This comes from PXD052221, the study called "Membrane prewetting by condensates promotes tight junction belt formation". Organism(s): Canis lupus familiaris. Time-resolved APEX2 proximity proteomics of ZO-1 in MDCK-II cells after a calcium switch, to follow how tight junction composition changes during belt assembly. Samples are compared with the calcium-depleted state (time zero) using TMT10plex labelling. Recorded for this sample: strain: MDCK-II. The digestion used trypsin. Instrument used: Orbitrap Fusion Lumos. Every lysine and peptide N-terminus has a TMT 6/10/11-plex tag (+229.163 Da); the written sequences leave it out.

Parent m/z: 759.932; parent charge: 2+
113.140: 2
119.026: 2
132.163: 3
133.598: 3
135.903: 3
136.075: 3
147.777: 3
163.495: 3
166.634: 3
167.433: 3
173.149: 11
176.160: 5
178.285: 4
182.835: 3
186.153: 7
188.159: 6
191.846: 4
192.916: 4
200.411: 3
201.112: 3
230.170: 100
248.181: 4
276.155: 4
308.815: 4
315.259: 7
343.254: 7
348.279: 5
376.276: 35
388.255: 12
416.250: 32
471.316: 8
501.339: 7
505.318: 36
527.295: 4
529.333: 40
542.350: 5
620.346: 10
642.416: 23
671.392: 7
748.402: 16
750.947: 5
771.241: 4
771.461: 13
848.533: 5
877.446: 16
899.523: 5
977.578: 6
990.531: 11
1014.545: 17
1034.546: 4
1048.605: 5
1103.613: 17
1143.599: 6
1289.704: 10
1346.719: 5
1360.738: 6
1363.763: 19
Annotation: y1 (376.28); y2 (505.32); y3 (620.35); y4 (748.40); y5 (877.45); y6 (990.53); y7 (1103.61); b1 (416.25); b2 (529.33); b3 (642.42); b4 (771.46); b5 (899.52); b6 (1014.55); b7 (1143.60); a1 (388.26); a2 (501.34); cleaved tag (230.17)
Proposed sequence: WLIEQDEK (almost certain, 99%)
Modifications: only the fixed ones; Molecular formula: C64[13C]8H113N13[15N]2O20; Monoisotopic mass: 1517.8495 Da; Bond coverage: 7 of 7; Protein: Pumilio homolog 3 (PUM3, A0A8C0MZS3); Position in protein: 560-567; Organism: Canis lupus; Neutral mass: 1517.849 Da